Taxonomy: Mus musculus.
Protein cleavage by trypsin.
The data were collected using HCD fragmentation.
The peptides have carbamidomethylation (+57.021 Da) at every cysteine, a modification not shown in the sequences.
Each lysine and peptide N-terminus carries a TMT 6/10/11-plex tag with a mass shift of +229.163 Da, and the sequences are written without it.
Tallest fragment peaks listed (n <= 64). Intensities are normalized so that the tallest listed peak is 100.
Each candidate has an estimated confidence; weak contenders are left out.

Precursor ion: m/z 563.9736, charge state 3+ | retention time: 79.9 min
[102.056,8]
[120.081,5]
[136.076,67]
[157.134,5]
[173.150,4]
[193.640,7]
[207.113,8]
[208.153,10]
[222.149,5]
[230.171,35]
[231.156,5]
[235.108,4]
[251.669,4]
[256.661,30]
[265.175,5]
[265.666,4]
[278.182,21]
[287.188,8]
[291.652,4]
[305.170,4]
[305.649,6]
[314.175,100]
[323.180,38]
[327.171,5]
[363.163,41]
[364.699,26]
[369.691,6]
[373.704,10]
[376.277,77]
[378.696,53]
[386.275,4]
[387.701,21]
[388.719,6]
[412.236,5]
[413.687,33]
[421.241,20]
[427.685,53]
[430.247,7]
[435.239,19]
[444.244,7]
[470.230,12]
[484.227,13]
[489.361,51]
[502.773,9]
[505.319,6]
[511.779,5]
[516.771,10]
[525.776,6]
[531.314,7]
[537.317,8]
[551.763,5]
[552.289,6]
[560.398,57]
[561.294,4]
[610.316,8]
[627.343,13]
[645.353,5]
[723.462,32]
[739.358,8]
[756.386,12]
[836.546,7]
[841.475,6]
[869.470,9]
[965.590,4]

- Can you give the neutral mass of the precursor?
  1688.899 Da = 3 × (m/z − 1.00728).

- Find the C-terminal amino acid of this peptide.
  Lysine, written K.

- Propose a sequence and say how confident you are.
  - RGS(ph)DELYAIK	0.99

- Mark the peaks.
  102.056 is imm E, 136.076 is imm Y, 193.640 is b1^2, 207.113 is internal YA-CO, 222.149 is b2^2, 230.171 is intact tag, 235.108 is internal YA, 256.661 is b3-H3PO4^2, 305.649 is b3^2, 314.175 is b4-H3PO4^2, 363.163 is b4^2, 376.277 is y1, 378.696 is b5-H3PO4^2, 386.275 is b1, 427.685 is b5^2, 435.239 is b6-H3PO4^2, 484.227 is b6^2, 489.361 is y2, 516.771 is b7-H3PO4^2, 531.314 is prec-H3PO4^3, 552.289 is b8-H3PO4^2, 560.398 is y3, 627.343 is b4-H3PO4, 723.462 is y4, 756.386 is b5-H3PO4, 836.546 is y5, 869.470 is b6-H3PO4, 965.590 is y6